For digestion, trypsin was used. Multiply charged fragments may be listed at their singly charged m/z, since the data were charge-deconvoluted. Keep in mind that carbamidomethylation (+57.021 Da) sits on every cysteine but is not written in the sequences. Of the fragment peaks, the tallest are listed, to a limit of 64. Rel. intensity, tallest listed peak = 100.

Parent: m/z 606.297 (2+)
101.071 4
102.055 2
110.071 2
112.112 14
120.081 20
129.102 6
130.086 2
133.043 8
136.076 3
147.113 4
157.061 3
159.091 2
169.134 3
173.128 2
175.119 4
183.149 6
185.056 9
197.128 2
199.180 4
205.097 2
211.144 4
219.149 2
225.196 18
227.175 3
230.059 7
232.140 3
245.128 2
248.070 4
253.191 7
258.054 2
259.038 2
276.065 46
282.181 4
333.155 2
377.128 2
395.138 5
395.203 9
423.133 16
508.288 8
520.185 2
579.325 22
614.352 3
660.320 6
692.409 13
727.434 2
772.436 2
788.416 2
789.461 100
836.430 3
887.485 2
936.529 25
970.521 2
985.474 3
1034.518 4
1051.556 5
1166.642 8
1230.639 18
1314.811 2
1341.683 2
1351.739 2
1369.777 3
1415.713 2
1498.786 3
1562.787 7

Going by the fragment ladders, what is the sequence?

The precursor has m/z 606.297 and charge 2+, which gives a neutral mass of 1210.579 Da.

y-ion series, C-terminus onward, starting at 19.018 (water plus a proton):
y1 175.119: +156.101 = R
y2 232.140: +57.021 = G
y3 395.203: +163.063 = Y
y4 508.288: +113.085 = L/I
y5 579.325: +71.037 = A
y6 692.409: +113.084 = L/I
y7 789.461: +97.052 = P
y8 936.529: +147.068 = F
y9 1051.556: +115.027 = D
Between the last y ion and the whole peptide (MH+): 160.03 = C(+57.02)

b-ion series, N-terminus onward, starting at 1.007 (a proton):
b2 276.065: +275.058 = a gap, perhaps C(+57.02) + D
b3 423.133: +147.068 = F
b4 520.185: +97.052 = P

The matched sequence, CDFPIAIYGR, has a theoretical mass of 1210.580 Da. Telling L from I takes more than these masses.

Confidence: 99%
Peaks accounted for:
immonium F: 120.08
a1: 133.04
immonium Y: 136.08
y1: 175.12
internal PI-28: 183.15
internal PI: 211.14
y2: 232.14
internal FP: 245.13
a2: 248.07
b2-18: 258.05
b2: 276.07
internal PIA: 282.18
a3: 395.14
y3: 395.20
b3: 423.13
y4: 508.29
b4: 520.19
y5: 579.33
y6: 692.41
y7-17: 772.44
y7: 789.46
y8: 936.53
y9: 1051.56